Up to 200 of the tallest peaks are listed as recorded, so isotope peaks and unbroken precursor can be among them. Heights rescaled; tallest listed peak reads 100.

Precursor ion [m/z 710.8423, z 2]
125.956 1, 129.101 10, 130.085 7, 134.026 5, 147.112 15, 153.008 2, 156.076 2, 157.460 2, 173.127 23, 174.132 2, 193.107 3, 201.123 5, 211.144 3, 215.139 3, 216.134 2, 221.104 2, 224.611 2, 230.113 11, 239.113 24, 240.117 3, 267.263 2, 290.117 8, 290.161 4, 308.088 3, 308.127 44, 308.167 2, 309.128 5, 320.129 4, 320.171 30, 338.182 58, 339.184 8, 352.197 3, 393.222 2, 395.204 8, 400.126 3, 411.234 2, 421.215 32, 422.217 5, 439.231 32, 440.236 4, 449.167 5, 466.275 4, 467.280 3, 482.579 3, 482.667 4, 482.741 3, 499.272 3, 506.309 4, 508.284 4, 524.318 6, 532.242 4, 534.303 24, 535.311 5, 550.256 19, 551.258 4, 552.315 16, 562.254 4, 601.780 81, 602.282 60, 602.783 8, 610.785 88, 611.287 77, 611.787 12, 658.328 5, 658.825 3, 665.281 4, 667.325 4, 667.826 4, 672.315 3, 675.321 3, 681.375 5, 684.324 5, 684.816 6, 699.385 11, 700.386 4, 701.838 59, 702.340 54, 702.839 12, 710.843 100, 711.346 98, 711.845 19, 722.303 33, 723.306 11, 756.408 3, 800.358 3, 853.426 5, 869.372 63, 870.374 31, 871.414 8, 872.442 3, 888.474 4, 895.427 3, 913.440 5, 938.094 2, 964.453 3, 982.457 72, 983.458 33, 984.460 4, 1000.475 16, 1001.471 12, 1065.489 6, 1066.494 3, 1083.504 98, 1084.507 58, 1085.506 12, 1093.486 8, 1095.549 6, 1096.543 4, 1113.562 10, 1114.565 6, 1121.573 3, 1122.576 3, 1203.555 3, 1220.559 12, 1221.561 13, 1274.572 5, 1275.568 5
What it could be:
#1 SLHTLFGDELC[Carboxymethyl]K (99%)
Modifications: carboxymethylation on C11 | Explained intensity: 91% | Observed mass: 1419.670 Da | Order taken from the database: none
Peak labels:
* 129.101 = y(1)-H2O
* 130.085 = y(1)-NH3
* 147.112 = y(1)
* 173.127 = a(2)
* 174.132 = a(2)+i
* 201.123 = b(2)
* 215.139 = internal-TL
* 221.104 = internal-HT-H2O
* 239.113 = internal-HT
* 240.117 = internal-HT+i
* 290.117 = y(2)-H2O
* 308.127 = y(2)
* 309.128 = y(2)+i
* 320.171 = b(3)-H2O
* 338.182 = b(3)
* 339.184 = b(3)+i
* 352.197 = internal-LHT
* 411.234 = a(4)
* 421.215 = y(3)
* 422.217 = y(3)+i
* 439.231 = b(4)
* 440.236 = b(4)+i
* 449.167 = internal-FGDE
* 524.318 = a(5)
* 532.242 = y(4)-H2O
* 534.303 = b(5)-H2O
* 535.311 = b(5)-H2O+i
* 550.256 = y(4)
* 551.258 = y(4)+i
* 552.315 = b(5)
* 601.780 = y(10)-H2O(2+)
* 602.282 = y(10)-H2O(2+)+i
* 602.783 = y(10)-H2O(2+)+2i
* 610.785 = y(10)(2+)
* 611.287 = y(10)(2+)+i
* 611.787 = y(10)(2+)+2i
* 658.328 = y(11)-H2O(2+)
* 658.825 = y(11)-H2O(2+)+i
* 665.281 = y(5)
* 667.325 = y(11)(2+)
* 667.826 = y(11)(2+)+i
* 681.375 = b(6)-H2O
* 699.385 = b(6)
* 700.386 = b(6)+i
* 701.838 = parent-H2O(2+)
* 702.340 = parent-H2O(2+)+i
* 702.839 = parent-H2O(2+)+2i
* 710.843 = parent(2+)
* 711.346 = parent(2+)+i
* 711.845 = parent(2+)+2i
* 722.303 = y(6)
* 723.306 = y(6)+i
* 756.408 = b(7)
* 853.426 = b(8)-H2O
* 869.372 = y(7)
* 870.374 = y(7)+i
* 964.453 = y(8)-H2O
* 982.457 = y(8)
* 983.458 = y(8)+i
* 984.460 = y(8)+2i
* 1000.475 = b(9)
* 1001.471 = b(9)+i
* 1065.489 = y(9)-H2O
* 1066.494 = y(9)-H2O+i
* 1083.504 = y(9)
* 1084.507 = y(9)+i
* 1085.506 = y(9)+2i
* 1095.549 = b(10)-H2O
* 1113.562 = b(10)
* 1114.565 = b(10)+i
* 1220.559 = y(10)
* 1221.561 = y(10)+i
* 1274.572 = b(11)
* 1275.568 = b(11)+i

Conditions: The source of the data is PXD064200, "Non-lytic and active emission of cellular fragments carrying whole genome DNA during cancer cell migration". Taxon: Mus musculus. Protease for the digest: trypsin. Spectra were acquired on Orbitrap Fusion.